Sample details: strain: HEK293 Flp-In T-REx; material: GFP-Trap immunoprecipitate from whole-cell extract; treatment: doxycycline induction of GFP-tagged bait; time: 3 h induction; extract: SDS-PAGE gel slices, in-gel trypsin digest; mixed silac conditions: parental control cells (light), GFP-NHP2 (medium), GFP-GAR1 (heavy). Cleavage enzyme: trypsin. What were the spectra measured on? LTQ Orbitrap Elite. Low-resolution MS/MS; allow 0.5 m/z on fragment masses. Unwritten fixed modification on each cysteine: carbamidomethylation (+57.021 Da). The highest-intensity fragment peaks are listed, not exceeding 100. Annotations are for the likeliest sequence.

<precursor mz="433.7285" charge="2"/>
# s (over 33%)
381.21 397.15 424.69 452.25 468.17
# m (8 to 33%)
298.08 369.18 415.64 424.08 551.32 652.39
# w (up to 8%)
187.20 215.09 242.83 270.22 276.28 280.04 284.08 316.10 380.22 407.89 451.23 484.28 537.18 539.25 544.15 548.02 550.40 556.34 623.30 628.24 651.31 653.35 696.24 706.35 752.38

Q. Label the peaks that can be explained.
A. 298.08 b2-H2O | 316.10 b2 | 369.18 y6++ | 381.21 y3 | 397.15 b3-H2O | 424.69 prec-H2O++ | 452.25 y4 | 468.17 b4-H2O | 551.32 y5

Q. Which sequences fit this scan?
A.
1. EWVAPEK[Label:13C(6)15N(2)] (0.99)

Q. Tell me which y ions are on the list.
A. y3, y4, y5 and y6.

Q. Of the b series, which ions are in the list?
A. b2.

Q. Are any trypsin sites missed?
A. No, none.